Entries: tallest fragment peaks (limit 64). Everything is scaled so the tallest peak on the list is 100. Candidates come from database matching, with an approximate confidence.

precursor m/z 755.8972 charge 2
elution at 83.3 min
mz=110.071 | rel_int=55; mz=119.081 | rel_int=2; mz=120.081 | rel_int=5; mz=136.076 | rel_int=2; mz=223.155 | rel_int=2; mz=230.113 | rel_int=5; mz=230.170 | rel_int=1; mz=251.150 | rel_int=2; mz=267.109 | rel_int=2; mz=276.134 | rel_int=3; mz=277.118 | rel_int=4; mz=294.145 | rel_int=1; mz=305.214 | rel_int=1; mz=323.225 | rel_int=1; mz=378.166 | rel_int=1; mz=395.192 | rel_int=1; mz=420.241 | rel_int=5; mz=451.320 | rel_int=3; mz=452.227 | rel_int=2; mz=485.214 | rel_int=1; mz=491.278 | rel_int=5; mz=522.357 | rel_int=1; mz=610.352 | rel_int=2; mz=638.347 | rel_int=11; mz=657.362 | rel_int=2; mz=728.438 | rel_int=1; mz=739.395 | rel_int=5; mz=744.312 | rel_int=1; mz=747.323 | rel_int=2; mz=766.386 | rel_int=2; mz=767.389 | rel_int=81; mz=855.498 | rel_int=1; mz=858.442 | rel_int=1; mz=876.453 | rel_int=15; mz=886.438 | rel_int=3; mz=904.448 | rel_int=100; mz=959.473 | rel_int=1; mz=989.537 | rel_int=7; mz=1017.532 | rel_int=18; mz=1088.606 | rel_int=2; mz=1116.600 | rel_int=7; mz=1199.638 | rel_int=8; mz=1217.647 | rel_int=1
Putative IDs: {"[+304.2071]-DAFEHIVTQF": "99%"}
Modifications: a TMTpro tag on the N-terminus
Calculated monoisotopic mass: 1509.7788 Da
Precursor mass error: +0.7 ppm
Share of listed intensity explained: 94%
Precursor neutral mass: 1509.780 Da
Fragment assignments:
mz=110.071 | rel_int=55 | ann=Imm-H; mz=119.081 | rel_int=2 | ann=?; mz=120.081 | rel_int=5 | ann=Imm-F; mz=136.076 | rel_int=2 | ann=?; mz=223.155 | rel_int=2 | ann=HI-CO internal; mz=230.113 | rel_int=5 | ann=TQ internal; mz=230.170 | rel_int=1 | ann=?; mz=251.150 | rel_int=2 | ann=HI internal; mz=267.109 | rel_int=2 | ann=EH internal; mz=276.134 | rel_int=3 | ann=y2-H2O; mz=277.118 | rel_int=4 | ann=y2-NH3; mz=294.145 | rel_int=1 | ann=y2; mz=305.214 | rel_int=1 | ann=tag ion; mz=323.225 | rel_int=1 | ann=?; mz=378.166 | rel_int=1 | ann=y3-NH3; mz=395.192 | rel_int=1 | ann=y3; mz=420.241 | rel_int=5 | ann=b1; mz=451.320 | rel_int=3 | ann=?; mz=452.227 | rel_int=2 | ann=?; mz=485.214 | rel_int=1 | ann=AFEH internal; mz=491.278 | rel_int=5 | ann=b2; mz=522.357 | rel_int=1 | ann=?; mz=610.352 | rel_int=2 | ann=a3; mz=638.347 | rel_int=11 | ann=b3; mz=657.362 | rel_int=2 | ann=?; mz=728.438 | rel_int=1 | ann=?; mz=739.395 | rel_int=5 | ann=a4; mz=744.312 | rel_int=1 | ann=?; mz=747.323 | rel_int=2 | ann=?; mz=766.386 | rel_int=2 | ann=?; mz=767.389 | rel_int=81 | ann=b4; mz=855.498 | rel_int=1 | ann=?; mz=858.442 | rel_int=1 | ann=?; mz=876.453 | rel_int=15 | ann=a5; mz=886.438 | rel_int=3 | ann=b5-H2O; mz=904.448 | rel_int=100 | ann=b5; mz=959.473 | rel_int=1 | ann=?; mz=989.537 | rel_int=7 | ann=a6; mz=1017.532 | rel_int=18 | ann=b6; mz=1088.606 | rel_int=2 | ann=a7; mz=1116.600 | rel_int=7 | ann=b7; mz=1199.638 | rel_int=8 | ann=b8-H2O; mz=1217.647 | rel_int=1 | ann=b8

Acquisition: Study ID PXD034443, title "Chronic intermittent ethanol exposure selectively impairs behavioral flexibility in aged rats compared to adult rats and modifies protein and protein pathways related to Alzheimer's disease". Material from Rattus norvegicus was analysed. Conditions of this sample: material: hippocampus; time: aged (70 weeks old at start); tmt mix: ethanol gavage and water gavage rats; fraction: 22. The digesting enzyme was trypsin. Spectra from Q Exactive HF.